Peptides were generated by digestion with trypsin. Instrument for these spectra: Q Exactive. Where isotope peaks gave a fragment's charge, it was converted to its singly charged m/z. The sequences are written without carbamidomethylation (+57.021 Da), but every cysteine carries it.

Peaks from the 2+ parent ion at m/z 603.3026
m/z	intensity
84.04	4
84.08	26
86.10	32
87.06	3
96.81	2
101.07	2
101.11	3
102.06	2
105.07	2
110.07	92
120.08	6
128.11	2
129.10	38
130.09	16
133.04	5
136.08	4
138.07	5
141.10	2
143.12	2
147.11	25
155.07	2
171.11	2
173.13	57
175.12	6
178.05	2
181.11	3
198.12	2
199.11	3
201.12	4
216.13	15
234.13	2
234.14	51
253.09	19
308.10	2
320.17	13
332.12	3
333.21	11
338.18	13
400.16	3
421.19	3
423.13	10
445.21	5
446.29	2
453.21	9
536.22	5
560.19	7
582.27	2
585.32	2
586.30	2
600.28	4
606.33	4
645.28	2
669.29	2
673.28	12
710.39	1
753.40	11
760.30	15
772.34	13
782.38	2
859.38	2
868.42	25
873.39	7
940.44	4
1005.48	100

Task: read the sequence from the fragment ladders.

For precursor m/z 603.3026 and charge 2+: neutral mass 1204.591 Da.

y series, read from the C-terminus, starting from water plus a proton (19.018):
y1 147.11: +128.09 = K
y2 234.14: +87.03 = S
y3 333.21: +99.07 = V
y4 446.29: +113.08 = L/I
y5 606.33: +160.04 = C(+57.02)
y6 753.40: +147.07 = F
y7 868.42: +115.02 = D
y8 1005.48: +137.06 = H
Difference between MH+ and the last y ion: 200.12 = perhaps L/I + S, or T + V (order unknown)

b series | from N-terminus | start H+ (1.007):
b2 201.12: +200.11 = perhaps L/I + S, or T + V (order unknown)
b3 338.18: +137.06 = H
b4 453.21: +115.03 = D
b5 600.28: +147.07 = F
b6 760.30: +160.02 = C(+57.02)
b7 873.39: +113.09 = L/I
Interval from the last b ion to the full peptide (MH+ less H2O): 314.20 = residues left unassigned

Reading, N- to C-terminus: [gap 200.11]HDFCLVSK (unresolved stretches are given as masses). Any L could be I.

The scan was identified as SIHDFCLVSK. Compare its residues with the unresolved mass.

- SI: calculated 200.116, observed 200.11
The whole peptide comes to 1204.591 Da, against 1204.591 measured.

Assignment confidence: firm, 99%
Matched peaks:
mz,ion
84.08,immonium K-NH3
86.10,immonium L/I
101.11,immonium K
110.07,immonium H
120.08,immonium F
129.10,y1-H2O
130.09,y1-NH3
133.04,immonium C(cam)
147.11,y1
173.13,a2
201.12,b2
216.13,y2-H2O
234.14,y2
253.09,int HD
308.10,int FC
320.17,b3-H2O
333.21,y3
338.18,b3
400.16,int HDF
421.19,int FCL
423.13,int DFC
446.29,y4
453.21,b4
536.22,int DFCL
560.19,int HDFC
582.27,b5-H2O
600.28,b5
606.33,y5
753.40,y6
760.30,b6
868.42,y7
873.39,b7
1005.48,y8